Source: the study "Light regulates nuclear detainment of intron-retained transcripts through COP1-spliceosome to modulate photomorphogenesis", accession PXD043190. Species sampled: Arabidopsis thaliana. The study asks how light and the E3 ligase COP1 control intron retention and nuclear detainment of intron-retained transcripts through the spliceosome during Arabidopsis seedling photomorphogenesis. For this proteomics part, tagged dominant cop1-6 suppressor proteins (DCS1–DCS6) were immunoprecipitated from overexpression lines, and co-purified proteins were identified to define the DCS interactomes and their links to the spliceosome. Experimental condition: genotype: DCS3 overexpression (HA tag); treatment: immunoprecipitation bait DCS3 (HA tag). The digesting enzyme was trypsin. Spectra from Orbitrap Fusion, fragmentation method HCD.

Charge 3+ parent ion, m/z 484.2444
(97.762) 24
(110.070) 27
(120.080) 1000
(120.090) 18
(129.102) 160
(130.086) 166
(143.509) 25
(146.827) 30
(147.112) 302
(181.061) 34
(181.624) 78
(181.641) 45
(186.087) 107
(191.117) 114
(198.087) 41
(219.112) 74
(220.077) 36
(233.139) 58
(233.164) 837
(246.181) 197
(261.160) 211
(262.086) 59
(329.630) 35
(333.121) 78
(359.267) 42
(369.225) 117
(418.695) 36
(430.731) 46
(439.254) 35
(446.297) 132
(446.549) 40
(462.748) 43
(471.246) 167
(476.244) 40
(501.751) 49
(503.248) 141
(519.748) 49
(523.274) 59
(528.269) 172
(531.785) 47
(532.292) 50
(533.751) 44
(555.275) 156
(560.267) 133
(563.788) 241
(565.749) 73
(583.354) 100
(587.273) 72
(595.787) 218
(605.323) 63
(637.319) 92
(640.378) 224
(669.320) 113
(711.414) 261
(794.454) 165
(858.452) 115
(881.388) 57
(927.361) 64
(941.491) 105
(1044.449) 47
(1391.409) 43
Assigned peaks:
- y1, 147.112
- y2, 246.181
- y3, 359.267
- y4, 446.297
- y5, 583.354
- y6, 640.378
- y7, 711.414
- y8, 858.452
- y9++, 503.248
- y10++, 560.267
- y11++, 595.787
- y12++, 669.320
- y12+++, 446.549
- b2, 261.160
- y1-H2O, 129.102
- y1-NH3, 130.086
- y8-CH4SO, 794.454
- y9-CH4SO, 941.491
- y9-CH4SO++, 471.246
- y10-CH4SO++, 528.269
- y11-CH4SO++, 563.788
- y11-NH3++, 587.273
- y12-CH4SO++, 637.319
- a2, 233.164
- int(AN), 186.087
- int(FA-CO), 191.117
- int(FA), 219.112
- int(NM(+15.99)), 262.086
- int(ANM(+15.99)), 333.121
- immonium H, 110.070
- immonium F, 120.080
Candidate sequences: {"LFANM(+15.99)M(+15.99)AGHSLVK": "almost certain, 99%"}
Modifications: oxidation on M5 and oxidation on M6; Molecular formula: C63H103N17O18S2; Monoisotopic mass: 1449.7108 Da; Precursor mass error: +0.4 ppm; Bonds covered: 12 of 12; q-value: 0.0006; Neutral mass: 1449.711 Da